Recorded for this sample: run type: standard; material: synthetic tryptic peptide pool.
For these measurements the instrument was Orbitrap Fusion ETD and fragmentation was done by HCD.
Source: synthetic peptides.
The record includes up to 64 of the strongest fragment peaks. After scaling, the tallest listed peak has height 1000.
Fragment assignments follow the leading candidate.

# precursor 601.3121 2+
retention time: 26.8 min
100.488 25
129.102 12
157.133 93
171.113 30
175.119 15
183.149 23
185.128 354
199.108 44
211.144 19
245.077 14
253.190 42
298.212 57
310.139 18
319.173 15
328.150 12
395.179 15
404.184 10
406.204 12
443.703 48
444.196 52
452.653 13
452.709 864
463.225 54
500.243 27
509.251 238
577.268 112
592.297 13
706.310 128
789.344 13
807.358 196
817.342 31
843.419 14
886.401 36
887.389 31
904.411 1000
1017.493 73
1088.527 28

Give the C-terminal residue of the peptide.
Arginine, symbol R.

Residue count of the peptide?
The peptide is 12 residues long.

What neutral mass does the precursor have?
1200.610 Da, the result of (m/z minus 1.00728) times 2.

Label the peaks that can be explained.
y1 175.119
y3 319.173
y4 406.204
y5 463.225
y6 577.268
y7 706.310
y8 807.358
y8^2 404.184
y9 904.411
y9^2 452.709
y10 1017.493
y10^2 509.251
y11 1088.527
b2 185.128
b3 298.212
y8-18 789.344
y8-18^2 395.179
y9-18 886.401
y9-17 887.389
y9-18^2 443.703
y9-17^2 444.196
y10-18^2 500.243
a2 157.133
internal-PT-28 171.113
internal-LP-28 183.149
internal-PT 199.108
internal-LP 211.144
internal-PTE-18 310.139
internal-PTE 328.150

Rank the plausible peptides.
LALPTENGSGSR
Confidence: confident

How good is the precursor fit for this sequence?
The m/z should be 601.3122 in theory, so the error is -0.2 ppm.

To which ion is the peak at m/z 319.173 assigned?
m/z 319.173: y3, the last 3 residues (GSR), charge 1+.